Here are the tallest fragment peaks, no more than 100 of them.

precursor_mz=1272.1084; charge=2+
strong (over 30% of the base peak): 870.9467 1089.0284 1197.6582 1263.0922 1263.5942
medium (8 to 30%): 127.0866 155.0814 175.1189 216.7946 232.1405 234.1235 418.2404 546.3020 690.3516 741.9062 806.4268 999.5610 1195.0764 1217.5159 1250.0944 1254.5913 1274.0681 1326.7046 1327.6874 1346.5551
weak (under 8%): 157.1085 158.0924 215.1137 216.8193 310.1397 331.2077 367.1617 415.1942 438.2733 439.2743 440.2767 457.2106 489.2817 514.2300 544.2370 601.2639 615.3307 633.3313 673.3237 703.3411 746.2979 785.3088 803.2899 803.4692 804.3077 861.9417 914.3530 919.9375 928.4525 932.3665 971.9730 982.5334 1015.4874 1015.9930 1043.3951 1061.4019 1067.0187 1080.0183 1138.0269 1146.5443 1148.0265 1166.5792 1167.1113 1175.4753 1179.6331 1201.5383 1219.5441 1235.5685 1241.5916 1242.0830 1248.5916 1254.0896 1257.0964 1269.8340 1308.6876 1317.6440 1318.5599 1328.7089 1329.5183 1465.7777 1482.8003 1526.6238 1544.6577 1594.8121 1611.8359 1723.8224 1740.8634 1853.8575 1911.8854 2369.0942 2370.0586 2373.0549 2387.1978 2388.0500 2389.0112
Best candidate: GPPDFSSDEEREPTPVLGSGASVGR
Posterior probability: 99%
Precursor mass error: +3.4 ppm; Intensity explained: 81%; Backbone bonds with an ion: 20 of 24; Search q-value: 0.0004; Source protein: Lamina-associated polypeptide 2, isoforms alpha/zeta (Tmpo, Q61033); Location: 61-85; Protein's organism: Mus musculus; Measured neutral mass: 2542.202 Da; Order taken from the database: G1-P2, P13-T14, P15-L17
Annotation:
| m/z | ion |
|---|---|
| 175.1189 | y1 |
| 232.1405 | y2 |
| 331.2077 | y3 |
| 418.2404 | y4 |
| 489.2817 | y5 |
| 546.3020 | y6 |
| 633.3313 | y7 |
| 690.3516 | y8 |
| 999.5610 | y11 |
| 1197.6582 | y13 |
| 1326.7046 | y14 |
| 1482.8003 | y15 |
| 741.9062 | y15(2+) |
| 1611.8359 | y16 |
| 806.4268 | y16(2+) |
| 1740.8634 | y17 |
| 870.9467 | y17(2+) |
| 928.4525 | y18(2+) |
| 971.9730 | y19(2+) |
| 1015.4874 | y20(2+) |
| 1089.0284 | y21(2+) |
| 1146.5443 | y22(2+) |
| 1195.0764 | y23(2+) |
| 155.0814 | b2 |
| 367.1617 | b4 |
| 514.2300 | b5 |
| 601.2639 | b6 |
| 932.3665 | b9 |
| 1061.4019 | b10 |
| 1217.5159 | b11 |
| 1346.5551 | b12 |
| 1544.6577 | b14 |
| 1853.8575 | b17 |
| 2369.0942 | b24 |
| 157.1085 | y1-H2O |
| 158.0924 | y1-NH3 |
| 215.1137 | y2-NH3 |
| 615.3307 | y7-H2O |
| 673.3237 | y8-NH3 |
| 982.5334 | y11-NH3 |
| 1179.6331 | y13-H2O |
| 1308.6876 | y14-H2O |
| 1465.7777 | y15-NH3 |
| 1594.8121 | y16-NH3 |
| 861.9417 | y17-H2O(2+) |
| 919.9375 | y18-NH3(2+) |
| 1080.0183 | y21-H2O(2+) |
| 1138.0269 | y22-NH3(2+) |
| 234.1235 | b3-H2O |
| 785.3088 | b8-H2O |
| 914.3530 | b9-H2O |
| 1043.3951 | b10-H2O |
| 1329.5183 | b12-NH3 |
| 1526.6238 | b14-H2O |
| 1148.0265 | b23-NH3(2+) |
| 127.0866 | a2 |
| 1318.5599 | a12 |
| 1263.0922 | parent-H2O(2+) |
| 1263.5942 | parent-NH3(2+) |
| 310.1397 | int(PPD) |
| 415.1942 | int(EER) |
| 457.2106 | int(PPDF) |
| 544.2370 | int(EERE) |
| 1015.9930 | y20(2+) M+1 |

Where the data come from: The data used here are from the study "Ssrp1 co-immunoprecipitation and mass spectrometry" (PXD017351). Sample organism: Mus musculus. Anti-HA magnetic bead immunoprecipitation from cell lysates, SDS elution, SDS-PAGE, digestion and labelling; EASY-nLC 1200 coupled to Q Exactive HF-X; searched with Proteome Discoverer 2.2. Sample conditions: strain: E14 embryonic stem cells; material: cells; treatment: bait: 3HA-Ssrp1; extract: anti-HA immunoprecipitation. Cleaved with trypsin. Frag. method: HCD.